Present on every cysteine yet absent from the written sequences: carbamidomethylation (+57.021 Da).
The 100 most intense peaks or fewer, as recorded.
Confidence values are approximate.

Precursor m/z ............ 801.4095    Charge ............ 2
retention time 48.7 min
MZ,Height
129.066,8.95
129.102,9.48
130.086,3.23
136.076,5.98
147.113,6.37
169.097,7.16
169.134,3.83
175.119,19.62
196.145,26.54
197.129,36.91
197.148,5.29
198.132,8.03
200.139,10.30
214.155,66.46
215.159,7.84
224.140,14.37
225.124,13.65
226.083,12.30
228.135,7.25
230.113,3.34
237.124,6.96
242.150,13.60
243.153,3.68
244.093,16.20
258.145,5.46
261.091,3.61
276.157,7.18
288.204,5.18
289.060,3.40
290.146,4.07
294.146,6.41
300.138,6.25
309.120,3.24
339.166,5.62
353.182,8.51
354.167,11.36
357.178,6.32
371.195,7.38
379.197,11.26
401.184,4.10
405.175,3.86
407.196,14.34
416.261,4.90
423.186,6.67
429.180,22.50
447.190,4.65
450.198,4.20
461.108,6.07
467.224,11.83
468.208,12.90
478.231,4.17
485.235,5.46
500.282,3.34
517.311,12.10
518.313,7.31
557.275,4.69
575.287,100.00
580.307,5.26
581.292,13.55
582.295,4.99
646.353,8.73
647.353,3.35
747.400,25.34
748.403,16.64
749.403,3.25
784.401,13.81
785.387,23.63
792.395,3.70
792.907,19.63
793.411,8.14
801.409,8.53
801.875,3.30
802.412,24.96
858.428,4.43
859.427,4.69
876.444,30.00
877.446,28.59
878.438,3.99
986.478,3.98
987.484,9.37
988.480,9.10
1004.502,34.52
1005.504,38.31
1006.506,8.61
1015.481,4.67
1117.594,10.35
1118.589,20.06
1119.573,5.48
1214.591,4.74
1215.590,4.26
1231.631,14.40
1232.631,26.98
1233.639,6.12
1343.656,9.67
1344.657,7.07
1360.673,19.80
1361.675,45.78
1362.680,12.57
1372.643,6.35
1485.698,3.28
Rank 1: QIENLQETETQLR (99%)
Modified residues: none
Molecular formula: C66H112N20O26
Mass error: -0.8 ppm
Source protein: Synaptonemal complex protein 1 (SYCP1, Q15431)
Position in protein: 561-573
Precursor neutral mass: 1600.804 Da
Residues the ladder does not order: Q1-I2
Peaks accounted for: y1 at 175.119, NL-28 internal at 200.139, a2 at 214.155, a2 iso1 at 215.159, b2-18 at 224.140, b2-17 at 225.124, EN-18 internal at 226.083, NL internal at 228.135, TQ internal at 230.113, b2 at 242.150, b2 iso1 at 243.153, EN internal at 244.093, y2 at 288.204, IEN-18 internal at 339.166, b3-18 at 353.182, b3-17 at 354.167, IEN internal at 357.178, b3 at 371.195, y3 at 416.261, b4-18 at 467.224, b4-17 at 468.208, b4 at 485.235, y4-17 at 500.282, y4 at 517.311, y4 iso1 at 518.313, b5-18 at 580.307, b5-17 at 581.292, b5-17 iso1 at 582.295, y5 at 646.353, y5 iso1 at 647.353, y6 at 747.400, y6 iso1 at 748.403, y6 iso2 at 749.403, prec^2 at 801.409, y7-18 at 858.428, y7-18 iso1 at 859.427, y7 at 876.444, y7 iso1 at 877.446, y8-17 at 987.484, y8-17 iso1 at 988.480, y8 at 1004.502, y8 iso1 at 1005.504, y8 iso2 at 1006.506, y9 at 1117.594, y10 at 1231.631, y11-17 at 1343.656, y11-17 iso1 at 1344.657, y11 at 1360.673

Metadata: Species: Homo sapiens. Sample conditions: clinical group: histologically normal; time: adult; material: testis; extract: basic reversed-phase peptide fractionation; method: basic reversed-phase fractionation, LTQ Orbitrap Elite; fraction: 19. Proteins were subjected to digestion with trypsin. Fragmentation by HCD.